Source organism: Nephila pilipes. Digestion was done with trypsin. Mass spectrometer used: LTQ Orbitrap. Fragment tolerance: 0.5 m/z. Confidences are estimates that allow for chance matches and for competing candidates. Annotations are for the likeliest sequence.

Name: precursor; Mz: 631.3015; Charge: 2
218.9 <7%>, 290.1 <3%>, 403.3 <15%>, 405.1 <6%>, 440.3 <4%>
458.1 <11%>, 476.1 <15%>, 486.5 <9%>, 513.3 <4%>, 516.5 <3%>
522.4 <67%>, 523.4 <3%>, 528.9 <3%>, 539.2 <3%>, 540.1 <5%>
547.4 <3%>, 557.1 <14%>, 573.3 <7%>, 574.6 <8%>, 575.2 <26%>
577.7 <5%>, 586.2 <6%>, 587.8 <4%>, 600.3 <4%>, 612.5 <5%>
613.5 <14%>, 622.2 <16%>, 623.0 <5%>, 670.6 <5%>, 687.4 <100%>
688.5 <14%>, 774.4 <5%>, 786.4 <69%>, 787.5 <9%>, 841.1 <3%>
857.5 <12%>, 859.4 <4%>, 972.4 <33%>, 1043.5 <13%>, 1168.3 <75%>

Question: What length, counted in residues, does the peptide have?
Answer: Its length is 14 residues.

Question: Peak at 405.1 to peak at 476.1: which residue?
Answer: The match is alanine (A): gap 71.0, residue mass 71.0.

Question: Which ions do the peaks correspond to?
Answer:
218.9 → b(2)
290.1 → b(3)
403.3 → y(4)
405.1 → b(4)
458.1 → b(5)-H2O
476.1 → b(5)
513.3 → y(12)-H2O++
522.4 → y(12)++
557.1 → b(6)-H2O
573.3 → y(6)
575.2 → b(6)
587.8 → y(13)++
622.2 → precursor-H2O++
687.4 → y(8)
688.5 → y(8) 13C
786.4 → y(9)
787.5 → y(9) 13C
857.5 → y(10)
859.4 → b(10)
972.4 → y(11)
1043.5 → y(12)

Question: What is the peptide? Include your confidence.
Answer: SMADAVGGGLGGNR
P(correct): 99%

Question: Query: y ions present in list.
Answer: y4, y6, y8, y9, y10, y11, y12 and y13.

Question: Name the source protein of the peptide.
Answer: Uncharacterized protein (NPIL_72661, A0A8X6MMH5), residues 762 to 775.

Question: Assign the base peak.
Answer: The ion y(8) gives the peak at m/z 687.4; it corresponds to the last 8 residues (GGGLGGNR), charge 1+.